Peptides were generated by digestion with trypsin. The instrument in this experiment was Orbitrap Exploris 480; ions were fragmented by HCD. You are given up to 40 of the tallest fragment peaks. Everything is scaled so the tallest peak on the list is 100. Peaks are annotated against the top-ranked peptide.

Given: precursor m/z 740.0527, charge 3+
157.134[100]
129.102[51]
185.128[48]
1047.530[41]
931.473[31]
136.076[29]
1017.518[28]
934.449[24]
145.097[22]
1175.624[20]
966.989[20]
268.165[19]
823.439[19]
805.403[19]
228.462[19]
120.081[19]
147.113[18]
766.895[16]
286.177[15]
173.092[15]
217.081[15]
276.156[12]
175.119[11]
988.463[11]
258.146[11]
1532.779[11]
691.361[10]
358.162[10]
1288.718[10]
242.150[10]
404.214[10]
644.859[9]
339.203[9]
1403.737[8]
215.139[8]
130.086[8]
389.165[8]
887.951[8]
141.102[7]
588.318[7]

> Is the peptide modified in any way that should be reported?
No.

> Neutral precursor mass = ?
Take the m/z, subtract 1.00728, multiply what remains by 3, and you get 2217.136 Da.

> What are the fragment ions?
147.113 is y1, 276.156 is y2, 404.214 is y3, 691.361 is y6, 805.403 is y7, 934.449 is y8, 1047.530 is y9, 1175.624 is y10, 588.318 is y10²⁺, 1288.718 is y11, 644.859 is y11²⁺, 1403.737 is y12, 1532.779 is y13, 766.895 is y13²⁺, 823.439 is y14²⁺, 887.951 is y15²⁺, 931.473 is y16²⁺, 966.989 is y17²⁺, 1017.518 is y18²⁺, 185.128 is b2, 286.177 is b3, 129.102 is y1-H2O, 130.086 is y1-NH3, 258.146 is y2-H2O, 268.165 is b3-H2O, 339.203 is b4-H2O, 157.134 is a2, 145.097 is internal TA-CO, 173.092 is internal TA, 215.139 is internal LT, 217.081 is internal SE, 242.150 is internal LQ, 358.162 is internal IED, 389.165 is internal TASE

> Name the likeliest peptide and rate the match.
ALTASEIEDLKLENSSLQEK
P(correct): 99%

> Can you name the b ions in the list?
b2 and b3.